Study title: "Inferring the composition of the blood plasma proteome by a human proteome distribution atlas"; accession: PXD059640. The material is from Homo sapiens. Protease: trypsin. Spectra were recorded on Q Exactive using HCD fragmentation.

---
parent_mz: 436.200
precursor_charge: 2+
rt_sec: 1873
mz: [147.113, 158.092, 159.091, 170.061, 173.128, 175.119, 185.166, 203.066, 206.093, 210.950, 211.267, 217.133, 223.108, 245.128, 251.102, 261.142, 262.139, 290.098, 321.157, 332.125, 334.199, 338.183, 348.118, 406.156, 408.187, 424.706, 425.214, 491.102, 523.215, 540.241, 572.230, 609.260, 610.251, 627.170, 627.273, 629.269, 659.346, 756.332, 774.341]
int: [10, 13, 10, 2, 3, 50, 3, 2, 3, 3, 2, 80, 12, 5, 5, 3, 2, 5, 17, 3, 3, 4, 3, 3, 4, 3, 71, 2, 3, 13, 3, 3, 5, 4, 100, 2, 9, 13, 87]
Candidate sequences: {"PFSDSYR": 0.99}
Modified residues: none; Chemical formula: C39H54N10O13; Calculated mass: 870.3872 Da; Explained intensity: 87%; Protein: Carbonic anhydrase 1 (CA1, P00915); Peptide ends: one end was not made by the enzyme
Peak annotations: 175.119 is y1, 338.183 is y2, 425.214 is y3, 540.241 is y4, 627.273 is y5, 774.341 is y6, 245.128 is b2, 158.092 is y1-NH3, 321.157 is y2-NH3, 408.187 is y3-NH3, 523.215 is y4-NH3, 609.260 is y5-H2O, 610.251 is y5-NH3, 756.332 is y6-H2O, 217.133 is a2, 203.066 is SD internal, 223.108 is SY-CO internal, 251.102 is SY internal, 290.098 is SDS internal